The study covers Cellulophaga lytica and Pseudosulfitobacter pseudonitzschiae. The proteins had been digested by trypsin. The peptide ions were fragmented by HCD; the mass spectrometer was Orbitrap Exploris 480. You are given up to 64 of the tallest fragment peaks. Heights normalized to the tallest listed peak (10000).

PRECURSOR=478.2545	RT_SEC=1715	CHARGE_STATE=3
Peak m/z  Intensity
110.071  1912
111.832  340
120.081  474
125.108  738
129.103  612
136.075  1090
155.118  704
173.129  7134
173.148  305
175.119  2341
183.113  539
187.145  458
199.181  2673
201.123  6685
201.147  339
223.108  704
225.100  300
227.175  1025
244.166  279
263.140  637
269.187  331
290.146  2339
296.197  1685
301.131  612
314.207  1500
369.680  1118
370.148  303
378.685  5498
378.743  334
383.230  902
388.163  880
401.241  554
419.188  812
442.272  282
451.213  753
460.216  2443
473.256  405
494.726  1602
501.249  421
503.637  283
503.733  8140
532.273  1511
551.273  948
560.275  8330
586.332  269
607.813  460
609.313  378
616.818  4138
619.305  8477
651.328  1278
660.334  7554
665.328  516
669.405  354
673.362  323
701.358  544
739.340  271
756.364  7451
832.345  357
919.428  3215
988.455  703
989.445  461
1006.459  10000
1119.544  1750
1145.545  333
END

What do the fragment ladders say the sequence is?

The neutral mass is 1431.742 Da for the 3+ precursor at m/z 478.2545.

y series, read from the C-terminus, starting from water plus a proton (19.018):
y1 175.119: +156.101 = R
y2 290.146: +115.027 = D
y3 419.188: +129.042 = E
y4 532.273: +113.085 = L/I
y5 619.305: +87.032 = S
y6 756.364: +137.059 = H
y7 919.428: +163.064 = Y
y8 1006.459: +87.031 = S
y9 1119.544: +113.085 = L/I
Last y ion to whole peptide (MH+): 313.20 = unidentified residues

b fragments, read from the N-terminus, starting with one proton (1.007):
b2 201.123: +200.116 = perhaps L/I + S, or T + V (order unknown)
b3 314.207: +113.084 = L/I

Together the steps give (200.116 Da)LLSYHSLEDR, with each open stretch written as its mass. L = Leu or Ile.

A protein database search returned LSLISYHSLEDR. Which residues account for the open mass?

LS accounts for the 200.116 gap (calc. 200.116).
The whole peptide comes to 1431.736 Da, against 1431.742 measured.

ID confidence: firm
Ion assignments: 110.071 [immonium H], 136.075 [immonium Y], 173.129 [a2], 175.119 [y1], 183.113 [b2-H2O], 199.181 [internal LI-CO], 201.123 [b2], 225.100 [internal HS], 227.175 [internal LI], 290.146 [y2], 296.197 [b3-H2O], 301.131 [internal YH], 314.207 [b3], 369.680 [y6-H2O²⁺], 370.148 [internal SYH-H2O], 378.685 [y6²⁺], 388.163 [internal SYH], 401.241 [internal SLIS], 419.188 [y3], 451.213 [y7-H2O²⁺], 460.216 [y7²⁺], 494.726 [y8-H2O²⁺], 501.249 [internal ISYH], 503.733 [y8²⁺], 532.273 [y4], 551.273 [y9-H2O²⁺], 560.275 [y9²⁺], 607.813 [y10-H2O²⁺], 616.818 [y10²⁺], 619.305 [y5], 651.328 [y11-H2O²⁺], 660.334 [y11²⁺], 739.340 [y6-NH3], 756.364 [y6], 919.428 [y7], 988.455 [y8-H2O], 1006.459 [y8], 1119.544 [y9]